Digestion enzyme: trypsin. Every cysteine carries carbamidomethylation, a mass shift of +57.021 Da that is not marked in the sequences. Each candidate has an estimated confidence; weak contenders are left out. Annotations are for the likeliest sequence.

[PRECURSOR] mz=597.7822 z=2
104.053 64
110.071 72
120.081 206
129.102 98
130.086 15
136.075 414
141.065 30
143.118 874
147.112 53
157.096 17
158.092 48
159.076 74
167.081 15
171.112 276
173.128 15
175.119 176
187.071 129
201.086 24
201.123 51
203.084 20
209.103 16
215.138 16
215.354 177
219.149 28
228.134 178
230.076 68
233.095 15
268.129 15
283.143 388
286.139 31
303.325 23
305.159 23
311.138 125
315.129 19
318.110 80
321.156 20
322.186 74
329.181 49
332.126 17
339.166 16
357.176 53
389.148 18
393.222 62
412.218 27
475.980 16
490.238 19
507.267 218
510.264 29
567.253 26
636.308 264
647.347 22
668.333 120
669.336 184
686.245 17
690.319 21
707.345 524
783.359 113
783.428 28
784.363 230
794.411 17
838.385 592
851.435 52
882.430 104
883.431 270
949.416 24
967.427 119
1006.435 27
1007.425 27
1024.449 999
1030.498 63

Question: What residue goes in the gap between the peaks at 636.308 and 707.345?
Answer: The spacing of 71.037 matches alanine (A), whose residue mass is 71.037.

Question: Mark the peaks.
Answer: y1 = 175.119, y2 = 322.186, y3 = 393.222, y4 = 507.267, y5 = 636.308, y6 = 707.345, y7 = 838.385, y8 = 967.427, y9 = 1024.449, b2 = 171.112, b3 = 228.134, b4 = 357.176, y1-NH3 = 158.092, y2-NH3 = 305.159, y4-NH3 = 490.238, y6-NH3 = 690.319, y8-H2O = 949.416, y9-H2O = 1006.435, y9-NH3 = 1007.425, b4-H2O = 339.166, a2 = 143.118, a4 = 329.181, int. VG-CO = 129.102, int. VG = 157.096, int. GE-CO = 159.076, int. GE = 187.071, int. AE = 201.086, int. MA = 203.084, int. VGE-H2O = 268.129, int. VGE = 286.139, int. AEN = 315.129, int. GEM = 318.110, int. EMA = 332.126, int. GEMA = 389.148, M immonium = 104.053, F immonium = 120.081

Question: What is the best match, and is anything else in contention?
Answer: {"AVGEMAENAFR": "99%"}

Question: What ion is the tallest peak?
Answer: The peak at m/z 1024.449 is y9: the last 9 residues (GEMAENAFR), charge 1+.